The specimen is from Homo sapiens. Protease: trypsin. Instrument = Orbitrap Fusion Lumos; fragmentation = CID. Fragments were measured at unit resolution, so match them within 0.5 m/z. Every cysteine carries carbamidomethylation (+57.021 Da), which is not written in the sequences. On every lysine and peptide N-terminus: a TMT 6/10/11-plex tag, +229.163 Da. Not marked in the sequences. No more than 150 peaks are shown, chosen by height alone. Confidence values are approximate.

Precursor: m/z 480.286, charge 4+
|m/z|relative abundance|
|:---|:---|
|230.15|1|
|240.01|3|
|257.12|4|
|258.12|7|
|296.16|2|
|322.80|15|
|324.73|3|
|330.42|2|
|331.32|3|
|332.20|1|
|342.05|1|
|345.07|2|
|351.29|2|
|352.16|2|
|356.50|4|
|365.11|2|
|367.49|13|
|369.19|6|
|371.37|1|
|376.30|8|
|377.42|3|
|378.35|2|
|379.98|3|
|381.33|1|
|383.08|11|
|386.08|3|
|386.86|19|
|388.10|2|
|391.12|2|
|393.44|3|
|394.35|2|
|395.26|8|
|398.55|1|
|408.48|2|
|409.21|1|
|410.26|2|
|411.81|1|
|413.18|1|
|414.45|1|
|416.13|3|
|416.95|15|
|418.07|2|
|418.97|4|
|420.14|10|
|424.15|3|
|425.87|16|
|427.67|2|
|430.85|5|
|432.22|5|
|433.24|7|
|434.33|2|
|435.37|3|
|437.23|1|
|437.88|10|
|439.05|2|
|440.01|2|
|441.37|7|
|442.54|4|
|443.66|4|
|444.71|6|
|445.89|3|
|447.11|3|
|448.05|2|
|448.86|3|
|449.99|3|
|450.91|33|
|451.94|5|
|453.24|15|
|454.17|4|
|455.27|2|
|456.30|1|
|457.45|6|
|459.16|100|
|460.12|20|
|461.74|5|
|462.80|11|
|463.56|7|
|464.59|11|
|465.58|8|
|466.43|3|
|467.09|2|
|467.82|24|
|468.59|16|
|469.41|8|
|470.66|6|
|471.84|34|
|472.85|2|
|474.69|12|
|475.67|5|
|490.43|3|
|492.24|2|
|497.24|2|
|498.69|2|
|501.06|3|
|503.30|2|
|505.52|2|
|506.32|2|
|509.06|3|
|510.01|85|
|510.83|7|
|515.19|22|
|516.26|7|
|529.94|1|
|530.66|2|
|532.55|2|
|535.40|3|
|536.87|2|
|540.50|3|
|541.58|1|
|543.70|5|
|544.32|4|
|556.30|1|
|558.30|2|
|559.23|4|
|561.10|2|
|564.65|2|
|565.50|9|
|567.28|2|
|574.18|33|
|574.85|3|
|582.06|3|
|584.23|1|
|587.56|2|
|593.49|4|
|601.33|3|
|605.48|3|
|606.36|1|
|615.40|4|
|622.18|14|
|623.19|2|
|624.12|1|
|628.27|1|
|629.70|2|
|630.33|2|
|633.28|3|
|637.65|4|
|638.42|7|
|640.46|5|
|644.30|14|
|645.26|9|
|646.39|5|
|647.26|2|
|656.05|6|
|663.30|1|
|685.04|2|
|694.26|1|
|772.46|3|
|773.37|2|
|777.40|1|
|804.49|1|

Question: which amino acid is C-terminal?
That is lysine (K).

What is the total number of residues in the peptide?
A total of 11 residues.

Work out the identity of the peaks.
376.30 (y1), 367.49 (y2 2+), 416.95 (y3 2+), 510.01 (y5 2+), 574.18 (y6 2+), 383.08 (y6 3+), 425.87 (y7 3+), 515.19 (b3), 644.30 (b4), 386.86 (b5 2+), 450.91 (b6 2+), 377.42 (y1 13C), 516.26 (b3 13C)

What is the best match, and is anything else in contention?
DAVEQQGEVKK
ID confidence: 99%
Could also be: none in contention

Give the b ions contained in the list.
b3, b4, b5 and b6.